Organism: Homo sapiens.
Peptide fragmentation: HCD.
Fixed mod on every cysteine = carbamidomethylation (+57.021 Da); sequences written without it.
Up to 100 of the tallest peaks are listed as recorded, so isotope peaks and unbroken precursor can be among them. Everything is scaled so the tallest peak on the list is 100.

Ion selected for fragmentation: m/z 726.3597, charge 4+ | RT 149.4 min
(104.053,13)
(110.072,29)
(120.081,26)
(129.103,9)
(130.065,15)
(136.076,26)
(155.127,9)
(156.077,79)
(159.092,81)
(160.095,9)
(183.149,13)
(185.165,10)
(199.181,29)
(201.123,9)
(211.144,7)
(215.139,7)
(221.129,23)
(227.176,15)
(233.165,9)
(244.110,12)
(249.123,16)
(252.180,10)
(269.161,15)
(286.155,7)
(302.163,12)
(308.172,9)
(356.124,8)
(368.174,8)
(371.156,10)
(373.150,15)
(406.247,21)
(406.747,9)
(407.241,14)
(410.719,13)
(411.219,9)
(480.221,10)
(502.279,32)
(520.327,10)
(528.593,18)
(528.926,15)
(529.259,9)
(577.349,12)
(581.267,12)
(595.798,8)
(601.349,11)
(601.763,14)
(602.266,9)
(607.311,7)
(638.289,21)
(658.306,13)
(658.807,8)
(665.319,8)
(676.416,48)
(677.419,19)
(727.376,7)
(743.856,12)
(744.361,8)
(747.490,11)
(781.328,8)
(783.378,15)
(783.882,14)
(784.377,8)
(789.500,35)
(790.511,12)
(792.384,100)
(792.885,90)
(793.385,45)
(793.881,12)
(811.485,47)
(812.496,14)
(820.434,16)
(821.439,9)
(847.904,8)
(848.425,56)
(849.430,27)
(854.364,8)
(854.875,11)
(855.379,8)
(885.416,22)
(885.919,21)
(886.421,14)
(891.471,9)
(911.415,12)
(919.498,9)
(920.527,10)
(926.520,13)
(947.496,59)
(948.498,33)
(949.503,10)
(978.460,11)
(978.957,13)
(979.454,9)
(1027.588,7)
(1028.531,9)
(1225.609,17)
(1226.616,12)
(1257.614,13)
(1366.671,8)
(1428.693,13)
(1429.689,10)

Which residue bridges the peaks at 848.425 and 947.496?
The gap comes to 99.071. The residue that fits is valine (V), residue mass 99.068.

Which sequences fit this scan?
VDHQTGPIVWGEPGTN(deam)GQHAFYQLIH, 98%

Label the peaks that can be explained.
156.077 [y1] | 269.161 [y2] | 820.434 [y6] | 410.719 [y6(2+)] | 891.471 [y7] | 1028.531 [y8] | 607.311 [y10(2+)] | 743.856 [y13(2+)] | 792.384 [y14(2+)] | 528.593 [y14(3+)] | 885.416 [y16(2+)] | 978.460 [y17(2+)] | 480.221 [b4] | 581.267 [b5] | 638.289 [b6] | 368.174 [b7(2+)] | 848.425 [b8] | 947.496 [b9] | 595.798 [b11(2+)] | 783.378 [y14-H2O(2+)] | 847.904 [y15-H2O(2+)] | 919.498 [a9] | 183.149 [int. PI-CO] | 199.181 [int. LI-CO] | 211.144 [int. PI] | 227.176 [int. LI] | 244.110 [int. WG] | 286.155 [int. VW] | 371.156 [int. PGTN(deam)] | 373.150 [int. WGE] | 110.072 [imm. H] | 120.081 [imm. F] | 136.076 [imm. Y] | 159.092 [imm. W] | 160.095 [imm. W+i] | 411.219 [y6(2+)+i] | 528.926 [y14(3+)+i] | 529.259 [y14(3+)+2i] | 744.361 [y13(2+)+i] | 783.882 [y14-H2O(2+)+i] | 784.377 [y14-H2O(2+)+2i] | 792.885 [y14(2+)+i] | 793.385 [y14(2+)+2i] | 793.881 [y14(2+)+3i] | 821.439 [y6+i] | 849.430 [b8+i] | 885.919 [y16(2+)+i] | 886.421 [y16(2+)+2i] | 948.498 [b9+i] | 949.503 [b9+2i] | 978.957 [y17(2+)+i] | 979.454 [y17(2+)+2i]

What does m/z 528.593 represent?
You are looking at y14(3+) at m/z 528.593, which corresponds to the last 14 residues (PGTNGQHAFYQLIH), charge 3+.